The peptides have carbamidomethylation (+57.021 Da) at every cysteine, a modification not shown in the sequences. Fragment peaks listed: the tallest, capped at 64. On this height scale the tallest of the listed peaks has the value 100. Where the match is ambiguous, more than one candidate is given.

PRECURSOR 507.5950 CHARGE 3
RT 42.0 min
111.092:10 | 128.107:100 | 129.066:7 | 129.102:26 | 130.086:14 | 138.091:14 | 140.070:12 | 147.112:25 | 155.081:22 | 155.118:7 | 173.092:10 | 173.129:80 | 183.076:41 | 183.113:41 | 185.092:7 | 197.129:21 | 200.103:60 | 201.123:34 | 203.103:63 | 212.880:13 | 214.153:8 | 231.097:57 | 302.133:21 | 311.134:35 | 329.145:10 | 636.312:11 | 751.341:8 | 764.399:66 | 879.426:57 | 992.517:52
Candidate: VTEAQLDGFRQEK, strong
Molecular formula: C65H105N19O23 | Theoretical neutral mass: 1519.7631 Da | Matched intensity: 49% | Bonds covered: 5 of 12 | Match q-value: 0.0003
Matched peaks: 147.112 y1, 764.399 y6, 879.426 y7, 992.517 y8, 201.123 b2, 129.102 y1-H2O, 130.086 y1-NH3, 183.113 b2-H2O, 173.129 a2, 302.133 int TEA, 311.134 int EAQ-H2O, 329.145 int EAQ

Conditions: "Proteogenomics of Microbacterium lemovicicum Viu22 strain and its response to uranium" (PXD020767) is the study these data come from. Biological source: Microbacterium sp. LEw-1055. Enzyme used for proteolysis: trypsin. Mass spectrometer: Q Exactive HF.